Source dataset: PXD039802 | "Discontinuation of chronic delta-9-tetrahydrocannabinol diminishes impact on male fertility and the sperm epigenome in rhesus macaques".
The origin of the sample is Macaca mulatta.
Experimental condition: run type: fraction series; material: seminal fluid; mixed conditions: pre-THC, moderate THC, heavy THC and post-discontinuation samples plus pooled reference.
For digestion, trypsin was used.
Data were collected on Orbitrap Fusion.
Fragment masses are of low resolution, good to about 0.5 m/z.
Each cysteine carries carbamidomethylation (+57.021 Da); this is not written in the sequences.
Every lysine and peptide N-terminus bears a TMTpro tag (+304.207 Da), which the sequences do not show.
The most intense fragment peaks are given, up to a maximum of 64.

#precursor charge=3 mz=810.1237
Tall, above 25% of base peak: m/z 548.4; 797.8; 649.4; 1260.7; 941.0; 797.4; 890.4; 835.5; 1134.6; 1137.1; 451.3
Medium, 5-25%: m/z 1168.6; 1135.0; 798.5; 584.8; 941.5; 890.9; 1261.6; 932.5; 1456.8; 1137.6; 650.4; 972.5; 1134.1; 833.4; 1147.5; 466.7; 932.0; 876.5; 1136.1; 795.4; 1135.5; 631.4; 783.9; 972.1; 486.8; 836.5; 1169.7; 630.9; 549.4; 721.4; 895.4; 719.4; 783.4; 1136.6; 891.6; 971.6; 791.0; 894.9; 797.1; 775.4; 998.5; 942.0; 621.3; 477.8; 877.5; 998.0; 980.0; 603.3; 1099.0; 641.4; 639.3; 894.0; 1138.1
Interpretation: EVWNVSQLPVHWTPK
Match confidence: 0.99
Molecular formula: C102[13C]14H176N24[15N]4O28
Error: -2.8 ppm
Intensity explained: 57%
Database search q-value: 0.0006
Precursor neutral mass: 2427.349 Da
Annotation: 451.3 y1; 486.8 y5^2; 548.4 y2; 549.4 y2 M+1; 584.8 y7^2; 630.9 b8^2; 641.4 y8^2; 649.4 y3; 650.4 y3 M+1; 719.4 b3; 797.8 b11^2; 833.4 b4; 835.5 y4; 836.5 y4 M+1; 890.4 b12^2; 932.0 b13-H2O^2; 932.5 b5; 941.0 b13^2; 972.5 y5; 998.5 y14^2; 1147.5 b7; 1168.6 y7; 1169.7 y7 M+1; 1260.7 b8; 1261.6 b8 M+1; 1456.8 b10